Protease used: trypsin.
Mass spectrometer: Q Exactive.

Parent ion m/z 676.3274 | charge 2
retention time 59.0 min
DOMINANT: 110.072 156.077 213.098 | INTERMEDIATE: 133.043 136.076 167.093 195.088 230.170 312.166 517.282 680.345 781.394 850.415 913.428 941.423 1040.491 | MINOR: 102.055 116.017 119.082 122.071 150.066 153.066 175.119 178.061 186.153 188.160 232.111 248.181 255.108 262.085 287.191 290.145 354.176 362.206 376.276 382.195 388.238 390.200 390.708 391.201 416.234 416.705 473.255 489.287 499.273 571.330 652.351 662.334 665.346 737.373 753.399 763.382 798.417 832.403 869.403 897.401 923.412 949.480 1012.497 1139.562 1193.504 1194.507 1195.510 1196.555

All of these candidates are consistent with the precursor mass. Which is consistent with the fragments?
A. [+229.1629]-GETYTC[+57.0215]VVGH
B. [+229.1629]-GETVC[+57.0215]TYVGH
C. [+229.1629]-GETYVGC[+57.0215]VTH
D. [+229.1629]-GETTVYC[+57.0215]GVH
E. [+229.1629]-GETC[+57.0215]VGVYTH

A, that is, [+229.1629]-GETYTC[+57.0215]VVGH. b and y ions with a match: 11 for A, 8 for B, 5 for C, 6 for D and 4 for E.

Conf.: very strong
Assignments: 102.055: imm(E), 110.072: imm(H), 133.043: imm(C(cam)), 136.076: imm(Y), 156.077: y1, 195.088: y2-H2O, 213.098: y2, 230.170: tag ion, 262.085: int TC[+57.0215], 287.191: b1, 312.166: y3, 388.238: a2, 416.234: b2, 489.287: a3, 499.273: b3-H2O, 517.282: b3, 652.351: a4, 662.334: b4-H2O, 680.345: b4, 753.399: a5, 763.382: b5-H2O, 781.394: b5, 913.428: a6, 923.412: b6-H2O, 941.423: b6, 1012.497: a7, 1040.491: b7, 1139.562: b8